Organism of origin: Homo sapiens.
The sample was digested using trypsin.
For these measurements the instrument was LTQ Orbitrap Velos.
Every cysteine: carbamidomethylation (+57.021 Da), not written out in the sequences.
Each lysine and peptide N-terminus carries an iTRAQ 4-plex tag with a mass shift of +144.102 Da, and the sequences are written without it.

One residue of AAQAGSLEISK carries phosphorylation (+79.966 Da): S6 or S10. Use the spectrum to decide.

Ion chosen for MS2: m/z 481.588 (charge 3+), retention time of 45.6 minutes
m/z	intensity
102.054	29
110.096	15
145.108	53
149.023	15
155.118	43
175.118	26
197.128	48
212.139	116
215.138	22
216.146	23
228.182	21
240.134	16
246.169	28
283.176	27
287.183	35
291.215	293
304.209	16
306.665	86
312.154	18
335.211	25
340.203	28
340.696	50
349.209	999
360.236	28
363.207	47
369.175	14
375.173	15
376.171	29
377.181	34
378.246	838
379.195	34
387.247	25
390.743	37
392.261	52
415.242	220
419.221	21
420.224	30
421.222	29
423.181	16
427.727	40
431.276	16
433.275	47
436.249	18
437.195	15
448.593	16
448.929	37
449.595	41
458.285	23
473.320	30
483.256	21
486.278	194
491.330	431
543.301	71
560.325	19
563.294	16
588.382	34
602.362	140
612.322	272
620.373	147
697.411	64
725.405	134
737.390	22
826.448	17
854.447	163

The modification is assigned to S6: AAQAGS(ph)LEISK. The ions y2 at 378.246, y3 at 491.330 and y4 at 620.373 fit S6 and not S10.

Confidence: secure
Annotated peaks: 291.215 y1, 378.246 y2, 491.330 y3, 246.169 y3^2, 620.373 y4, 216.146 b1, 287.183 b2, 415.242 b3, 486.278 b4, 543.301 b5, 360.236 y2-18, 473.320 y3-18, 602.362 y4-18, 612.322 b6-98, 725.405 b7-98, 854.447 b8-98, 387.247 a3, 458.285 a4, 448.929 precursor-98^3, 102.054 E immonium, 145.108 tag ion